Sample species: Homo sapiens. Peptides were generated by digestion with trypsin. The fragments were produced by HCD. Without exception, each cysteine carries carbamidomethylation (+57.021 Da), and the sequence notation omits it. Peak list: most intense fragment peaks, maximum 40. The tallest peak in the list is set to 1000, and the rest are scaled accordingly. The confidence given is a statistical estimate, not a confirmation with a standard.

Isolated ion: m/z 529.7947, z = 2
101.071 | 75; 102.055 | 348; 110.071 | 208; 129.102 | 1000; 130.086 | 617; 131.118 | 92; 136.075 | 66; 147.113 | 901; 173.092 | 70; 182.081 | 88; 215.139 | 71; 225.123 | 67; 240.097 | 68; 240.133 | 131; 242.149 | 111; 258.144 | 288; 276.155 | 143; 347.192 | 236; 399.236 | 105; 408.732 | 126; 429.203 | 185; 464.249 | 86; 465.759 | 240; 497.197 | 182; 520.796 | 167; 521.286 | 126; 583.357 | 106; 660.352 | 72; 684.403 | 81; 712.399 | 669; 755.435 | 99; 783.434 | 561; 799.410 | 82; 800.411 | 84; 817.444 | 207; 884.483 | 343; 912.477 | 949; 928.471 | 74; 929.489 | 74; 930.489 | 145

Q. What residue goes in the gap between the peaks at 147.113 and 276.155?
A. A residue mass of 129.043, that of glutamate (E), matches the observed gap of 129.042.

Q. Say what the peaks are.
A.
- y1+, 147.113
- y2+, 276.155
- y3+, 347.192
- y6+, 660.352
- y7++, 408.732
- b3+, 399.236
- b5+, 583.357
- b6+, 712.399
- b7+, 783.434
- b8+, 912.477
- y1-H2O+, 129.102
- y1-NH3+, 130.086
- y2-H2O+, 258.144
- y8-NH3+, 928.471
- y8-H2O++, 464.249
- b2-H2O+, 225.123
- a2+, 215.139
- a6+, 684.403
- a7+, 755.435
- a8+, 884.483
- p-NH3++, 521.286
- Imm-E, 102.055

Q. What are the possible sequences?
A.
  LERLAEAEK (0.99)

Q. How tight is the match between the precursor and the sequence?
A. The calculated m/z comes out at 529.7957, for an error of -1.8 ppm.

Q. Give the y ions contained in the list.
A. y1, y2, y3, y6 and y7.

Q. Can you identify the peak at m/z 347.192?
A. m/z 347.192 is labelled y3+, which refers to the last 3 residues (AEK), charge 1+.

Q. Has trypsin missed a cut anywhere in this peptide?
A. Yes; the enzyme missed 1, after R3.